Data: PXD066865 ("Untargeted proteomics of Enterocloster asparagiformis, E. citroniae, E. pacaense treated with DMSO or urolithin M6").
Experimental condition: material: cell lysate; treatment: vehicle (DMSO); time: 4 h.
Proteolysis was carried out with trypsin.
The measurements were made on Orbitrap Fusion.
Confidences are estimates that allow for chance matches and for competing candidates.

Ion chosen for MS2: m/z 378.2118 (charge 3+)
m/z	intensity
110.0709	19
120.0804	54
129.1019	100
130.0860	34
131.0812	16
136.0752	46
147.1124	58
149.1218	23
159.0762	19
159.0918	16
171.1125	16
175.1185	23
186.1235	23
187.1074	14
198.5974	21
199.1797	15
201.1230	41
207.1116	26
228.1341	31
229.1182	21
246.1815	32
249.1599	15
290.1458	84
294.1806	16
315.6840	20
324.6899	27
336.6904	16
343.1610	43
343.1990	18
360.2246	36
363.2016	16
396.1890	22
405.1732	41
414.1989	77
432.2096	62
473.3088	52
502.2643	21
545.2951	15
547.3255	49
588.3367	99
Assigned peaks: 147.1124 [y1 +K], 246.1815 [y2 +V], 360.2246 [y3 +N], 473.3088 [y4 +L], 588.3367 [y5 +D], 432.2096 [b4], 545.2951 [b5 +L], 129.1019 [y1-H2O], 130.0860 [y1-NH3], 343.1990 [y3-NH3], 414.1989 [b4-H2O], 343.1610 [int(DLN)]
Hits:
#1 KSESLDLNVK, probability 99%
PTMs: none; Molecular formula: C48H85N13O18; Calculated monoisotopic mass: 1131.6136 Da; Intensity explained: 45%; Bonds covered: 6 of 9; From protein: Ferredoxin (ABID13_005700, A0A3E2VB68); Measured neutral mass: 1131.614 Da